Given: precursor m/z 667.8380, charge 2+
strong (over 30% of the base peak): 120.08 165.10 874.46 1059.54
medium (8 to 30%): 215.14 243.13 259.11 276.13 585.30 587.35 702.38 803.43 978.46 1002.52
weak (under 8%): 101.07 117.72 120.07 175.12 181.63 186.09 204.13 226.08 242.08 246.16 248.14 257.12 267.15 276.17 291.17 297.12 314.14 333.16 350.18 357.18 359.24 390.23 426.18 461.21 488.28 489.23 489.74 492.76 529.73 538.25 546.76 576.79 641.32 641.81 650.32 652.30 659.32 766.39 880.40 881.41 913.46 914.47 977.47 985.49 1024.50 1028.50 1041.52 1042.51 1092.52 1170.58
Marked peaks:
* 175.12 = y1
* 246.16 = y2
* 359.24 = y3
* 488.28 = y4
* 587.35 = y5
* 702.38 = y6
* 803.43 = y7
* 874.46 = y8
* 1002.52 = y9
* 1059.54 = y10
* 276.13 = b2
* 333.16 = b3
* 461.21 = b4
* 985.49 = y9-17
* 492.76 = y9-18^2
* 1042.51 = y10-17
* 1170.58 = y11-17
* 585.30 = y11-18^2
* 259.11 = b2-17
* 248.14 = a2
* 186.09 = int(QG)
* 257.12 = int(GQA)
* 314.14 = int(QGQ)
* 101.07 = imm(Q)
* 120.08 = imm(F)
Best hit: FQGQATDVEIAR
Confidence: very high, 99%
Elemental formula: C57H91N17O20 | Theoretical neutral mass: 1333.6626 Da | Precursor mass error: -0.9 ppm | Intensity explained: 69% | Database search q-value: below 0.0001 | Protein match: ATP-dependent Clp protease proteolytic subunit-related protein 4, chloroplastic (CLPR4, Q8LB10) | Protein's organism: Arabidopsis thaliana | Order not fixed by the main ion series: F1-Q2
Looks chimeric with: LENPDLDM(+15.99)VSGK (2+), giving y2 204.13, b2 243.13, y3 291.17, b3 357.18, y4 390.23, y6 652.30

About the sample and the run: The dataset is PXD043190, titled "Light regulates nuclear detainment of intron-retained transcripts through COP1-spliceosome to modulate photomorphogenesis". The sample was taken from Arabidopsis thaliana. The peptides come from proteins digested with trypsin. Fragmentation: HCD; instrument: Orbitrap Fusion.